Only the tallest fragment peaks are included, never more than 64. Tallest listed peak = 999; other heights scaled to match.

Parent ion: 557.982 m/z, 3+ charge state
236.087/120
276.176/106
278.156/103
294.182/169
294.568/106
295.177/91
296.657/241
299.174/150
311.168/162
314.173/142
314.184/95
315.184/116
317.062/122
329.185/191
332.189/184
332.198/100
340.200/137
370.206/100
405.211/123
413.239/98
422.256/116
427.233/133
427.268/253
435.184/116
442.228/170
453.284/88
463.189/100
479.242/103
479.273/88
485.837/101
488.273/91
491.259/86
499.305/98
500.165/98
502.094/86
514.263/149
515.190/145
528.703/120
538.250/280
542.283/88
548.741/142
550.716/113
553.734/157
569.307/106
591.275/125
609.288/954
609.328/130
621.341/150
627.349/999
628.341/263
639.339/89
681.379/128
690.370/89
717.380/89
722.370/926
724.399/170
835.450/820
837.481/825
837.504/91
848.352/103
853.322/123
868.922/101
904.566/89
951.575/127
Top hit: KGQLAEPILLADEFK (prob. 0.99)
Formula: C77H126N18O23 | Theoretical neutral mass: 1670.9243 Da | Intensity explained: 54% | Bonds covered: 9 of 14 | Protein: Replicative DNA helicase (CCNA_01737, A0A0H3C7A8) | Protein positions: 75-89 | Measured neutral mass: 1670.924 Da | Order not shown by the fragments: K1-Q3, A5-E6, D12-E13, F14-K15
Fragment assignments:
236.087/120 n/a
276.176/106 n/a
278.156/103 n/a
294.182/169 y2
294.568/106 n/a
295.177/91 n/a
296.657/241 n/a
299.174/150 int GQL
311.168/162 n/a
314.173/142 b6^2+
314.184/95 b3
315.184/116 n/a
317.062/122 n/a
329.185/191 n/a
332.189/184 n/a
332.198/100 n/a
340.200/137 n/a
370.206/100 int GQLA
405.211/123 y3-H2O
413.239/98 int LLAD
422.256/116 n/a
427.233/133 n/a
427.268/253 b4
435.184/116 n/a
442.228/170 int QLAE
453.284/88 n/a
463.189/100 n/a
479.242/103 n/a
479.273/88 n/a
485.837/101 n/a
488.273/91 n/a
491.259/86 n/a
499.305/98 n/a
500.165/98 n/a
502.094/86 n/a
514.263/149 n/a
515.190/145 n/a
528.703/120 n/a
538.250/280 y4
542.283/88 n/a
548.741/142 n/a
550.716/113 n/a
553.734/157 n/a
569.307/106 n/a
591.275/125 y5-H2O
609.288/954 y5
609.328/130 b6-H2O
621.341/150 n/a
627.349/999 b6
628.341/263 n/a
639.339/89 n/a
681.379/128 n/a
690.370/89 n/a
717.380/89 n/a
722.370/926 y6
724.399/170 b7
835.450/820 y7
837.481/825 b8
837.504/91 n/a
848.352/103 n/a
853.322/123 n/a
868.922/101 n/a
904.566/89 n/a
951.575/127 n/a

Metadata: Material from Caulobacter vibrioides NA1000 was analysed. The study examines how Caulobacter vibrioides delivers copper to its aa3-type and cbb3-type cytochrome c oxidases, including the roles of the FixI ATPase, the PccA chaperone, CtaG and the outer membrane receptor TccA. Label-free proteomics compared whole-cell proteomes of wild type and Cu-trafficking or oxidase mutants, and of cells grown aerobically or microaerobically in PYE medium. Recorded for this sample: strain: NA1000; material: whole cells. Cleaved with trypsin. The data come from timsTOF Pro.